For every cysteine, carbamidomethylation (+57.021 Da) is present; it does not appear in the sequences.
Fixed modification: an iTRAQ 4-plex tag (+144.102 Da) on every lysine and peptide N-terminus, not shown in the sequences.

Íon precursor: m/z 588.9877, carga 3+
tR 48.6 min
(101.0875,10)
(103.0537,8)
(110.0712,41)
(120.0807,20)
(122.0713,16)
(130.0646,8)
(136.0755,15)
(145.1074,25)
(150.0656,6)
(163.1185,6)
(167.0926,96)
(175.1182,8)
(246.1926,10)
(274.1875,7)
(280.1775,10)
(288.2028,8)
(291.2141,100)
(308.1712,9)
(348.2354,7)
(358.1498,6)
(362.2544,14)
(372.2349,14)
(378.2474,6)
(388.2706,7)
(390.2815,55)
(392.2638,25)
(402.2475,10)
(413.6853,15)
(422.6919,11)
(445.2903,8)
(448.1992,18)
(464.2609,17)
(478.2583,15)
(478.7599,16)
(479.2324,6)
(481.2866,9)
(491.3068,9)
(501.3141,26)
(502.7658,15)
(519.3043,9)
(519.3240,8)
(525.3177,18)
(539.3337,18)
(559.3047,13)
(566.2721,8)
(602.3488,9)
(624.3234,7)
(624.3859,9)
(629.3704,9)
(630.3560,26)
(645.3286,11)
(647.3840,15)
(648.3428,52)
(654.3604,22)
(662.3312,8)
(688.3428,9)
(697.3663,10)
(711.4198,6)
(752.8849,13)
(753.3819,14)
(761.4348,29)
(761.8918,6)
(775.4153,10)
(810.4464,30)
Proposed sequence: MGDTHTGLALVYAK
Match confidence: very high
Modifications: only the fixed ones; Theoretical neutral mass: 1763.9484 Da; Precursor error: -4.0 ppm; Species: Homo sapiens; Neutral mass: 1763.941 Da
Matched peaks:
110.0712	imm H
136.0755	imm Y
274.1875	y1-NH3
291.2141	y1
362.2544	y2
413.6853	b7-H2O^2
422.6919	b7^2
448.1992	b3
479.2324	b8^2
525.3177	y3
624.3859	y4

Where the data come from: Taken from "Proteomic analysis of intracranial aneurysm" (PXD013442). The sample material stems from Homo sapiens. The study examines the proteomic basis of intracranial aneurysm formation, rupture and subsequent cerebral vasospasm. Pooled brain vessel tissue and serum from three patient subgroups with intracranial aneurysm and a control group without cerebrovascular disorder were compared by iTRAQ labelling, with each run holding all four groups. Conditions of this sample: material: brain vessel tissue; groups in itraq mix: control and three intracranial aneurysm subgroups (pooled). Digestion: trypsin. Acquisition details: instrument LTQ Orbitrap, fragmentation HCD.